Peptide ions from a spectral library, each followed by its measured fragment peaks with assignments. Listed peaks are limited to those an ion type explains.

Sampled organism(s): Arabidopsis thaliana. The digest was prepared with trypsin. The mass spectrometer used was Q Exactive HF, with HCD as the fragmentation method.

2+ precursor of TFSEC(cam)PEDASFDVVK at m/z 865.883
120.081 11 imm(F)
129.102 15 y1-H2O
130.086 9 y1-NH3
133.043 17 imm(C(cam))
147.113 16 y1
221.128 61 a2
246.181 8 y2
249.123 38 b2
318.144 11 b3-H2O
336.156 13 b3
377.112 21 SEC(cam) internal
447.188 16 b4-H2O
465.197 10 b4
553.771 11 y10^2
607.219 10 b5-H2O
625.231 6 b5
633.785 18 y11^2
694.378 10 y6
765.416 11 y7
880.436 8 y8
1009.483 7 y9
1106.537 100 y10
1266.564 22 y11
1395.609 6 y12
1482.647 17 y13
Match confidence: near certain, 99%

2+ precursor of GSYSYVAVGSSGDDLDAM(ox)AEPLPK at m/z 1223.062
136.076 21 imm(Y)
147.113 11 y1
226.153 12 y2-H2O
244.166 74 y2
251.103 12 SY internal
350.170 9 SYV internal
395.154 15 b4
454.303 72 y4
540.206 18 b5-H2O
558.222 15 b5
639.282 40 b6-H2O
657.279 11 b6
710.313 55 b7-H2O
728.322 36 b7
809.384 21 b8-H2O
872.450 15 y8
987.470 18 y9
1215.592 14 y11
1387.636 18 y13
1474.672 16 y14
1561.708 33 y15
1618.721 100 y16
1717.792 13 y17
1718.789 20 y17 iso1
1788.829 42 y18
Match confidence: near certain, 99%